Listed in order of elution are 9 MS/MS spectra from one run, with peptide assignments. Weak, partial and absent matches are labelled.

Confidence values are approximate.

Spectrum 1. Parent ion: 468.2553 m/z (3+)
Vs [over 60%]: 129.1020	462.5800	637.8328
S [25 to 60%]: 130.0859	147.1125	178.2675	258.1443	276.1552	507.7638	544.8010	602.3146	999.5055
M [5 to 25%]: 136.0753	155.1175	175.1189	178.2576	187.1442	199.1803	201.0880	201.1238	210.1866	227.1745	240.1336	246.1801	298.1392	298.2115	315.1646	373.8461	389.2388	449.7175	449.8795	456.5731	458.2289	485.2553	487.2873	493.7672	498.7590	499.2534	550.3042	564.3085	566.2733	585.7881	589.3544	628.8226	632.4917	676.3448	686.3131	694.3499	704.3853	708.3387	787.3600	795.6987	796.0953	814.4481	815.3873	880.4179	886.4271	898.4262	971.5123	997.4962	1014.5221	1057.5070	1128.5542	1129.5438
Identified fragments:
y1 147.1125
y2 276.1552
y3 389.2388
y5 589.3544
y6 704.3853
y8 2+ 487.2873
y9 2+ 544.8010
y10 2+ 602.3146
y11 2+ 637.8328
b3 315.1646
b8 2+ 458.2289
b9 1014.5221
b9 2+ 507.7638
b10 2+ 564.3085
b11 2+ 628.8226
y1-H2O 129.1020
y1-NH3 130.0859
y2-H2O 258.1443
b3-NH3 298.1392
b8-NH3 898.4262
b8-NH3 2+ 449.7175
b9-NH3 997.4962
b9-H2O 2+ 498.7590
b9-NH3 2+ 499.2534
precursor-NH3 3+ 462.5800
int(TV) 201.1238
Candidate sequences:
#1 KAN(deam)DRLDTVIEK: 99%
Theoretical neutral mass: 1401.7464 Da
Precursor mass error: -1.6 ppm
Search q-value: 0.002
Neutral mass: 1401.744 Da
Residues whose order the peaks leave open: R5-L6

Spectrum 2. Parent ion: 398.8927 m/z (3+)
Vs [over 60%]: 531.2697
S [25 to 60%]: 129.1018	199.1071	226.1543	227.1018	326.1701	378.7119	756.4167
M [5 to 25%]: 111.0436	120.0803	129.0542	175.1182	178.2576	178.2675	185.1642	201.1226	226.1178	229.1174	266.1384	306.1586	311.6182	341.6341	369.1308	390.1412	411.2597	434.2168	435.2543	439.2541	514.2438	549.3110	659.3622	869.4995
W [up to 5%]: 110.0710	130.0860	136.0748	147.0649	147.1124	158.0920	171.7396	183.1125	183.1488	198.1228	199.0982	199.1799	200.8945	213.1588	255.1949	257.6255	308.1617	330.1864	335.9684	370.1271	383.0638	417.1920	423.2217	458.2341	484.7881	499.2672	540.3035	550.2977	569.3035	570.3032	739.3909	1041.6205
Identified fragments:
y1 175.1182
y2 306.1586
y3 434.2168
y4 531.2697
y4 2+ 266.1384
y5 659.3622
y5 2+ 330.1864
y6 756.4167
y6 2+ 378.7119
y7 869.4995
y7 2+ 435.2543
y8 2+ 484.7881
y9 2+ 549.3110
b2 227.1018
b3 326.1701
b4 439.2541
y1-NH3 158.0920
y3-NH3 417.1920
y4-NH3 514.2438
y4-NH3 2+ 257.6255
y6-NH3 739.3909
y9-H2O 2+ 540.3035
b3-H2O 308.1617
a2 199.1071
a4 411.2597
int(VL-CO) 185.1642
int(PQ-CO) 198.1228
int(EV-CO) 201.1226
int(VL) 213.1588
int(PQ) 226.1178
int(PK) 226.1543
int(EV) 229.1174
Candidate sequences:
#1 PEVLPKPQMR: 99%
Theoretical neutral mass: 1193.6591 Da
Precursor mass error: -2.3 ppm
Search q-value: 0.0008
Neutral mass: 1193.656 Da
Specificity: one end was not made by the enzyme
Residues whose order the peaks leave open: none

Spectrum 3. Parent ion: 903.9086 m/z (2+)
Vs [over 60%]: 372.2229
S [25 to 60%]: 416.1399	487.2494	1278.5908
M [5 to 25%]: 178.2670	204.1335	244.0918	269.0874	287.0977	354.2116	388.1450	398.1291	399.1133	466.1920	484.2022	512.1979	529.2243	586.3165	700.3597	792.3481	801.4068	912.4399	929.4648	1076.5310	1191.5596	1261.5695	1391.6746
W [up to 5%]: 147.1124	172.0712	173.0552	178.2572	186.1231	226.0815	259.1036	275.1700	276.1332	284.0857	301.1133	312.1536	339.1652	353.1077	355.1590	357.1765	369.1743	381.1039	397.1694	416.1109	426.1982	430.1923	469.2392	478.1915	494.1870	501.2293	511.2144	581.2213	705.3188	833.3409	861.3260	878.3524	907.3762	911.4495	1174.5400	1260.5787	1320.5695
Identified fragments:
y1 147.1124
y2 204.1335
y3 275.1700
y4 372.2229
y5 487.2494
y6 586.3165
y7 700.3597
y8 801.4068
y9 929.4648
y10 1076.5310
y11 1191.5596
y12 1278.5908
y13 1391.6746
b2 173.0552
b3 287.0977
b4 416.1399
b5 529.2243
b8 878.3524
b12 1320.5695
y2-H2O 186.1231
y4-H2O 354.2116
y5-H2O 469.2392
y9-H2O 911.4495
y9-NH3 912.4399
y11-NH3 1174.5400
y12-H2O 1260.5787
y12-NH3 1261.5695
b3-H2O 269.0874
b4-H2O 398.1291
b4-NH3 399.1133
b5-H2O 511.2144
b5-NH3 512.1979
b8-NH3 861.3260
a3 259.1036
a4 388.1450
a5 501.2293
int(GN) 172.0712
int(NE-H2O) 226.0815
int(NE) 244.0918
int(FQ) 276.1332
int(GNE) 301.1133
int(VDP) 312.1536
int(NEL-H2O) 339.1652
int(NEL) 357.1765
int(NVDP) 426.1982
int(TNVD) 430.1923
int(SDFQ) 478.1915
Candidate sequences:
#1 N(deam)GNELSDFQTNVDPAGK: 60%
#2 NGN(deam)ELSDFQTNVDPAGK: 35%
Neutral mass: 1805.803 Da

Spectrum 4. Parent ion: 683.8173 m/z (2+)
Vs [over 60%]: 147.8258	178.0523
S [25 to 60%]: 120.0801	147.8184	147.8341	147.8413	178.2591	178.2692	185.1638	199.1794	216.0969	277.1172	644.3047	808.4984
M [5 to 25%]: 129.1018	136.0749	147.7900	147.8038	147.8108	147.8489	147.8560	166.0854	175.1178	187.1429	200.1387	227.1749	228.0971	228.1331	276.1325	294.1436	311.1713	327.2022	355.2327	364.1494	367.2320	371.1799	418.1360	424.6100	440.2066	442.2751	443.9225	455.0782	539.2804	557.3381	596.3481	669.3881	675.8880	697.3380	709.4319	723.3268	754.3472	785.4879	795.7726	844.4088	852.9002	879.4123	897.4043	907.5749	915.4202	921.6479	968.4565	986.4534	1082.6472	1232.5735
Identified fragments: -
Candidate sequences: unidentified
Neutral mass: 1365.620 Da

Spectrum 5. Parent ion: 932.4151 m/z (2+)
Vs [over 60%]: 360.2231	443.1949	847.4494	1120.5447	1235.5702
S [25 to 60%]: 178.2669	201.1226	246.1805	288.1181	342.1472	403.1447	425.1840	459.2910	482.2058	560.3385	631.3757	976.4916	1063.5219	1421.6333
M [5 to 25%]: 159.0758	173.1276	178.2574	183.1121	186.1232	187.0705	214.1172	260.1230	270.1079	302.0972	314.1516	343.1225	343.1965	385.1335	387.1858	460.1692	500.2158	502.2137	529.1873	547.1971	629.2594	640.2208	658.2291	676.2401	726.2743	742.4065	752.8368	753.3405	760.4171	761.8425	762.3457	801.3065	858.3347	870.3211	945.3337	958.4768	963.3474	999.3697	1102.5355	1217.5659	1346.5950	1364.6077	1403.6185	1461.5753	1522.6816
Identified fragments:
y2 246.1805
y3 360.2231
y4 459.2910
y5 560.3385
y6 631.3757
y7 760.4171
y8 847.4494
y9 976.4916
y10 1063.5219
y11 1120.5447
y12 1235.5702
y13 1364.6077
y14 1421.6333
y15 1522.6816
y15 2+ 761.8425
b3 342.1472
b4 443.1949
b5 500.2158
b6 629.2594
b8 801.3065
y3-NH3 343.1965
y7-H2O 742.4065
y9-H2O 958.4768
y11-H2O 1102.5355
y12-H2O 1217.5659
y13-H2O 1346.5950
y14-H2O 1403.6185
y15-H2O 2+ 752.8368
b4-H2O 425.1840
b5-H2O 482.2058
b7-H2O 726.2743
b9-H2O 870.3211
b10-H2O 999.3697
a3 314.1516
int(TG) 159.0758
int(VT-CO) 173.1276
int(VT-H2O) 183.1121
int(VN-CO) 186.1232
int(GE) 187.0705
int(VT) 201.1226
int(VN) 214.1172
int(TGE-H2O) 270.1079
int(TGE) 288.1181
int(GED) 302.0972
int(VTGE) 387.1858
int(TGED) 403.1447
y15-H2O 2+ 13C 753.3405
y15 2+ 13C 762.3457
Candidate sequences:
#1 C(pyrocam)VVTGEDGSESEATVNVK: 70%
#2 anything else: 30%
Neutral mass: 1862.816 Da

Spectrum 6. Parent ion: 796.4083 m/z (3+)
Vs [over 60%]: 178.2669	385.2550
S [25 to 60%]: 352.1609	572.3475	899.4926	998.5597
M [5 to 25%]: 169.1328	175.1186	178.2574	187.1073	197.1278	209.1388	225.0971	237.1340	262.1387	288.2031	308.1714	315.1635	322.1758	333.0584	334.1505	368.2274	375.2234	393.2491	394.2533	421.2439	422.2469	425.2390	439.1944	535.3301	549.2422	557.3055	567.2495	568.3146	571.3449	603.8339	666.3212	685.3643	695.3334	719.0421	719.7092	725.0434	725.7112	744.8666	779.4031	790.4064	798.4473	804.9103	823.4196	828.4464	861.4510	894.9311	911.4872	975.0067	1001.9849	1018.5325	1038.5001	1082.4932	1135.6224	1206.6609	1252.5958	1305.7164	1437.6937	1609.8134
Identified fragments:
y1 175.1186
y2 288.2031
y3 385.2550
y5 557.3055
y6 685.3643
y7 798.4473
y8 899.4926
y9 998.5597
y10 1135.6224
y10 2+ 568.3146
y11 1206.6609
y11 2+ 603.8339
y12 1305.7164
y14 2+ 804.9103
y15 2+ 861.4510
y18 2+ 1018.5325
y19 3+ 725.0434
b3 352.1609
b4 439.1944
b5 567.2495
b6 666.3212
b7 779.4031
b9 1082.4932
b11 1252.5958
b12 2+ 695.3334
b13 2+ 744.8666
b18 2+ 1001.9849
y3-NH3 368.2274
b3-H2O 334.1505
b5-H2O 549.2422
a2 187.1073
precursor-H2O 3+ 790.4064
int(VH-CO) 209.1388
int(HS) 225.0971
int(VH) 237.1340
int(VAH) 308.1714
int(SQV) 315.1635
Candidate sequences:
#1 DVHSQVIC(cam)E(me)VAHVTLQGDPLR: 90%
Theoretical neutral mass: 2386.2063 Da
Precursor mass error: -1.4 ppm
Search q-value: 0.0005
Neutral mass: 2386.203 Da
Residues whose order the peaks leave open: D1-V2, C8-E9, G17-D18

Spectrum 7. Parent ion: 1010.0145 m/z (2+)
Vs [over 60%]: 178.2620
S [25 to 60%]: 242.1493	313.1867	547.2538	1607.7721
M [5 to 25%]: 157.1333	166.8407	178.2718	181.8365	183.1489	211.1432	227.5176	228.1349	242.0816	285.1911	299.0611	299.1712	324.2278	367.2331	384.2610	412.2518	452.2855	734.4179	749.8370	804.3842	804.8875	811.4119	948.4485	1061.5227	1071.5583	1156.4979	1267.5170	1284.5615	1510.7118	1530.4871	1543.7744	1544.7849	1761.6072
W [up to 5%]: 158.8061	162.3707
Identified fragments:
y4 547.2538
y9 1156.4979
y10 1284.5615
y12 1510.7118
y13 1607.7721
y13 2+ 804.3842
b3 242.1493
b4 313.1867
b5 412.2518
y10-NH3 1267.5170
y13-CH4SO 1543.7744
a2 157.1333
a4 285.1911
a5 384.2610
int(GAV) 228.1349
int(IQG) 299.1712
int(PLI) 324.2278
int(PLIQ) 452.2855
y13 2+ 13C 804.8875
Candidate sequences:
#1 AIGAVPLIQGEYM(ox)IPC(cam)E(me)K: 40%
#2 anything else: 60%
Neutral mass: 2018.014 Da

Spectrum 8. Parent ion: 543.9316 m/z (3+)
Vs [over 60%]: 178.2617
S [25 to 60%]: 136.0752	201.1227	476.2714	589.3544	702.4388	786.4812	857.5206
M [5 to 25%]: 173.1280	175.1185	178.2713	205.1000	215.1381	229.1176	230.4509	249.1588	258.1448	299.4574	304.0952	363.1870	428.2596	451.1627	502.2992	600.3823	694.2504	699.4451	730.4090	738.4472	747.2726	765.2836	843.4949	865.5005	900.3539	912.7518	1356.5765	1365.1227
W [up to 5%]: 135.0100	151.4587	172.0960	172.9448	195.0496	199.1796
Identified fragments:
y3 363.1870
y4 476.2714
y5 589.3544
y6 702.4388
y7 865.5005
b2 304.0952
b3 451.1627
b5 694.2504
b6 765.2836
y2-H2O 258.1448
b6-H2O 747.2726
Y immonium 136.0752
Candidate sequences:
#1 C(cam)E(me)FQDAYILLSEK: 90%
Theoretical neutral mass: 1628.7756 Da
Precursor mass error: -1.6 ppm
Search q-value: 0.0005
Neutral mass: 1628.773 Da
Residues whose order the peaks leave open: C1-E2, Q4-D5, S11-K13

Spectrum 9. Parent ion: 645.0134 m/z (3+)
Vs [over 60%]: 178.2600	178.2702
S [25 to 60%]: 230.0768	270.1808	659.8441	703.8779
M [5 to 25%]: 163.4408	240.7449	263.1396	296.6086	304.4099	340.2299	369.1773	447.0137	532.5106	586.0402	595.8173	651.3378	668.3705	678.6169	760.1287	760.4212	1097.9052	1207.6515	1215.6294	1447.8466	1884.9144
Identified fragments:
y10 1207.6515
y12 2+ 703.8779
y13 2+ 760.4212
b2 230.0768
y10-NH3 2+ 595.8173
y11-NH3 2+ 659.8441
Candidate sequences:
#1 DNALLAQLIQ(deam)DKLDAYK: 65%
#2 DNALLAQ(deam)LIQDKLDAYK: 15%
#3 anything else: 20%
Neutral mass: 1932.018 Da

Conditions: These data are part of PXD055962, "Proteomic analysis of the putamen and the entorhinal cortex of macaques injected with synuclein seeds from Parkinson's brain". Experimental condition: organism: Papio (baboon). Peptides were generated by digestion with trypsin. Precursors were fragmented using HCD; instrument: Orbitrap Fusion Lumos.